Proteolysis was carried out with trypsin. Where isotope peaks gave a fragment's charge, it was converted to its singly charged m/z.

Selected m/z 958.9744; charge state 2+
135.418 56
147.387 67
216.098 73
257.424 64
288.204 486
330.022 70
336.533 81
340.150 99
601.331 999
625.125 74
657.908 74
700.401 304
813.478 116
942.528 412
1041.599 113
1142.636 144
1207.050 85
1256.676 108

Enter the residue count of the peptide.
The peptide has 17 residues.

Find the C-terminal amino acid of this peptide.
That is arginine (R).

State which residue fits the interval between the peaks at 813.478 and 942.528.
Observed 129.050, residue mass 129.043, matched to glutamate (E).

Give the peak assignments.
y2 = 288.204; y5 = 601.331; y6 = 700.401; y7 = 813.478; y8 = 942.528; y9 = 1041.599; y10 = 1142.636; y11 = 1256.676; b3-18 = 340.150; internal TN = 216.098

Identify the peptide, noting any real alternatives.
ELDDSTNTVELVPTDLR
Confidence: 99%
Also possible: none close

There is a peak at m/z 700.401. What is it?
Ion: y6. m/z: 700.401. Corresponds to the last 6 residues (VPTDLR), charge 1+.